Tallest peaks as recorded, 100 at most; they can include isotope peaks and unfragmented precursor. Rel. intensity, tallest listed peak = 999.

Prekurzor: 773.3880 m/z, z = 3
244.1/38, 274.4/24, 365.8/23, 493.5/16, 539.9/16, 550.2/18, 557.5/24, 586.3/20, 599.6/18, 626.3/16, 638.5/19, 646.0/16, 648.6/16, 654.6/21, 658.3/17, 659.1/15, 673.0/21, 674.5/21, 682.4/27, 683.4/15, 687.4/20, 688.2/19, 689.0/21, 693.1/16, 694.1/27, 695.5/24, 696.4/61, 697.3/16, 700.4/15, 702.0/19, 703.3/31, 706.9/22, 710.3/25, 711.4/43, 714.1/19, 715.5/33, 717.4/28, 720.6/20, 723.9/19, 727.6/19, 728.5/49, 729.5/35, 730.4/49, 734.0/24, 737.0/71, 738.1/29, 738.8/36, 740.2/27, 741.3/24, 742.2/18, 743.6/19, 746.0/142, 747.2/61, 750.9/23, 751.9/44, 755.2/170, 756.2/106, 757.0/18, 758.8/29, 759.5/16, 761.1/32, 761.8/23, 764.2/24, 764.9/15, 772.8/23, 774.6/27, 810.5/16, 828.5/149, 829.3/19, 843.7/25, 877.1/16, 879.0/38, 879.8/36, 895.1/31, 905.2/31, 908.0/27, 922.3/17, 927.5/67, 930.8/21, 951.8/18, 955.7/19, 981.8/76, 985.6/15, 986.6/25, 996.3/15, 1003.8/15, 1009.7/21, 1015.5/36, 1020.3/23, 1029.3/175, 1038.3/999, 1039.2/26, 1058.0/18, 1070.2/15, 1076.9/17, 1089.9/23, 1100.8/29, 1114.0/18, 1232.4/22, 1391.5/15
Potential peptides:
  GTKLDEAQAAGADYVGGDELIPK (firm, 99%)
Molecular formula: C100H160N26O37; Theoretical neutral mass: 2317.1438 Da; Error: -0.7 ppm; Intensity explained: 40%; Bond coverage: 5 of 22; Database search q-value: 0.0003; Source protein: Large ribosomal subunit protein uL1 (rplA, A0A1M5ZRJ7); Residues: 80-102; Protein's organism: Butyrivibrio fibrisolvens; Stretches of unproven order: G1-A7, Q8-A12, D13-Y14, G16-I21, P22-K23
Fragment assignments: y2 = 244.1, y8 = 828.5, y9 = 927.5, b7 = 715.5, b12(2+) = 557.5, b15(2+) = 746.0, b21(2+) = 1038.3, b21-H2O(2+) = 1029.3, y8+i = 829.3

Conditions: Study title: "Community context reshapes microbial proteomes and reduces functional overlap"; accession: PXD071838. Protein cleavage by trypsin. For these spectra the fragmentation method was CID. The fragment scans are low resolution (about ±0.5 m/z).